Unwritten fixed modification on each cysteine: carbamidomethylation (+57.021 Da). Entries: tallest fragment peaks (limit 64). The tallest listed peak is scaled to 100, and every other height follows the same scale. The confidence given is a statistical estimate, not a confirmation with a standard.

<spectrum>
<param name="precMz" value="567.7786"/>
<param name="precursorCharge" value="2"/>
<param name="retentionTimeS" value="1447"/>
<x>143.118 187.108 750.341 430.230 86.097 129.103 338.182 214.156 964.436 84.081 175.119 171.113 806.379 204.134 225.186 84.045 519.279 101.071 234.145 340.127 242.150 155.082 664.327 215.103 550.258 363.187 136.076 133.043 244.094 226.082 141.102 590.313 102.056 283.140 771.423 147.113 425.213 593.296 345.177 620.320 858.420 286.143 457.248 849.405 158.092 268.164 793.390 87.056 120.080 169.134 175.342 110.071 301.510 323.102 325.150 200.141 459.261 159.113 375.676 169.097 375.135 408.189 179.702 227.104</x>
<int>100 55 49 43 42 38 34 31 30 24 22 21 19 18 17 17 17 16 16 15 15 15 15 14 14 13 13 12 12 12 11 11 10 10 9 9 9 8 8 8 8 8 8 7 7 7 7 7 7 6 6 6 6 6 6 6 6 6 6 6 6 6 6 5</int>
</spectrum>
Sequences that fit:
#1 ENNIAYPEGK	99%
Elemental formula: C49H75N13O18 | Theoretical neutral mass: 1133.5353 Da | Precursor mass error: +6.5 ppm | Matched intensity: 34% | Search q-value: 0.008 | Measured neutral mass: 1133.543 Da | Residues the ladder does not order: E1-N2, N3-I4, P7-E8
Matched peaks: y1 (147.113); y2 (204.134); y4 (430.230); y5 (593.296); y6 (664.327); b2 (244.094); y1-18 (129.103); y2-17 (187.108); b2-18 (226.082); b3-18 (340.127); a1 (102.056); Imm-E-18 (84.045); Imm-K-17 (84.081); Imm-L/I (86.097); Imm-N (87.056); Imm-Y (136.076)

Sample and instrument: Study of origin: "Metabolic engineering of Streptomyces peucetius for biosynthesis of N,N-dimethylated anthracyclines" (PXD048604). Species sampled: Streptomyces peucetius subsp. caesius. Proteins were proteolysed with trypsin. Precursors were fragmented using HCD; instrument: Q Exactive HF.